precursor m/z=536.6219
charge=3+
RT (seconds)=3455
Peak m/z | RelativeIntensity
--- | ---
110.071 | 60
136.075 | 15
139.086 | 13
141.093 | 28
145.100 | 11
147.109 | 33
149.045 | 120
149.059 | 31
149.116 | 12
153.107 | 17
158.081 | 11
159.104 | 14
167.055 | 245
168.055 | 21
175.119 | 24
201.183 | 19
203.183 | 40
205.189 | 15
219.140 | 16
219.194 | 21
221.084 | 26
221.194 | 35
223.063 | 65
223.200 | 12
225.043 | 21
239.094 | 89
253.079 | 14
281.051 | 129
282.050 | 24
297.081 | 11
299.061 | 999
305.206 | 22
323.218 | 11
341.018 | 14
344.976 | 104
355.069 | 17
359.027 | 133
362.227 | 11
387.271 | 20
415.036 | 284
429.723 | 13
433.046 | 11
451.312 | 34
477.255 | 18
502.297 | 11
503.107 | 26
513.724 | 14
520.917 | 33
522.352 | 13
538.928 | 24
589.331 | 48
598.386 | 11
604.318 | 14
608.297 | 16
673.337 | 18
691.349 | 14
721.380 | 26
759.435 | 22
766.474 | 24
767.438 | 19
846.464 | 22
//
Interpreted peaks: 175.119 = y1 +R | 387.271 = y3 +VL | 502.297 = y4 +D | 589.331 = y5 +S | 759.435 = y7 +GI | 846.464 = y8 +S | 604.318 = b3 +(+304.21)-PSD | 691.349 = b4 +S | 673.337 = b4-H2O
ID: (+304.21)-PSDSASGISDVLR
Conf.: 90%
Modifications: an iTRAQ 8-plex tag on the N-terminus
Formula: C60[13C]7H114N19[15N]O25
Explained intensity: 6%
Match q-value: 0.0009

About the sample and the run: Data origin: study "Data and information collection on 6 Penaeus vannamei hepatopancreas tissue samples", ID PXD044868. The sample comes from Penaeus vannamei. Recorded for this sample: material: hepatopancreas; treatment: white spot syndrome virus infection; time: 12 h post infection. Proteolysis: trypsin. The experiment used Q Exactive HF as its mass spectrometer.